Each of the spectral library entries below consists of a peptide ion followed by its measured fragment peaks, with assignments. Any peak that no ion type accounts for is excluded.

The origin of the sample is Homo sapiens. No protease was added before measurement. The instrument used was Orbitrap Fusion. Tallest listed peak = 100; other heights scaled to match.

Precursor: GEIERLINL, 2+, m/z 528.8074
102.055/7 (immonium E)
132.102/15 (y1)
159.077/32 (a2)
187.072/25 (b2)
215.139/4 (internal-EI-CO)
229.119/27 (y2-NH3)
243.134/4 (internal-EI)
246.145/19 (y2)
300.156/5 (b3)
399.236/11 (internal-IER)
497.320/4 (internal-RLIN)
512.320/11 (internal-IERL)
557.306/8 (a5)
585.300/80 (b5)
611.389/5 (y5-NH3)
628.415/21 (y5)
670.390/42 (a6)
681.357/4 (b6-NH3)
698.384/67 (b6)
739.447/32 (y6-H2O)
740.432/49 (y6-NH3)
757.459/86 (y6)
783.474/84 (a7)
811.469/57 (b7)
853.518/12 (y7-NH3)
870.542/100 (y7)
897.516/16 (a8)
908.486/7 (b8-NH3)
925.512/42 (b8)
Estimated probability: 99%

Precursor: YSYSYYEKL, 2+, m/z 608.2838
132.102/1 (y1)
136.076/100 (immonium Y)
223.108/34 (a2)
233.092/3 (b2-H2O)
240.135/17 (internal-EK-H2O)
243.171/3 (y2-NH3)
251.103/18 (b2)
258.146/3 (internal-EK)
260.197/18 (y2)
265.119/2 (internal-YE-CO)
293.114/7 (internal-YE)
299.140/5 (internal-YY-CO)
320.125/4 (internal-SYS-H2O)
327.135/3 (internal-YY)
338.136/3 (internal-SYS)
371.229/5 (y3-H2O)
389.241/6 (y3)
396.156/11 (b3-H2O)
403.199/1 (internal-YEK-H2O)
414.167/9 (b3)
421.209/3 (internal-YEK)
438.168/2 (internal-YYE-H2O)
456.178/6 (internal-YYE)
483.189/7 (b4-H2O)
501.201/2 (b4)
543.210/5 (internal-SYYE)
552.306/11 (y4)
646.253/2 (b5-H2O)
664.264/2 (b5)
715.369/9 (y5)
784.389/3 (y6-H2O)
802.399/14 (y6)
947.454/2 (y7-H2O)
965.462/12 (y7)
1034.489/2 (y8-H2O)
1052.496/12 (y8)
Estimated probability: 99%

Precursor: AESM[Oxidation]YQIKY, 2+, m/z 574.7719
102.055/28 (immonium E)
136.076/24 (immonium Y)
173.092/100 (a2)
182.082/18 (y1)
201.087/49 (b2)
217.065/5 (internal-SM[Oxidation]-H2O)
235.076/38 (internal-SM[Oxidation])
242.151/5 (internal-QI)
242.187/21 (internal-IK)
270.109/10 (b3-H2O)
288.120/9 (b3)
292.130/42 (internal-YQ)
293.150/13 (y2-NH3)
310.177/74 (y2)
311.107/6 (internal-M[Oxidation]Y)
380.129/5 (internal-SM[Oxidation]Y-H2O)
398.139/25 (internal-SM[Oxidation]Y)
405.215/13 (internal-YQI)
417.146/10 (b4-H2O)
423.261/22 (y3)
435.156/6 (b4)
439.166/18 (internal-M[Oxidation]YQ)
526.198/44 (internal-SM[Oxidation]YQ)
533.310/13 (y4-H2O)
534.294/13 (y4-NH3)
551.321/14 (y4)
570.224/6 (a5)
598.219/6 (b5)
662.281/11 (b6-CH4SO)
708.267/6 (b6-H2O)
714.385/44 (y5)
726.279/6 (b6)
775.364/6 (b7-CH4SO)
797.422/6 (y6-CH4SO)
861.419/11 (y6)
884.453/58 (y7-CH4SO)
948.453/55 (y7)
Estimated probability: 99%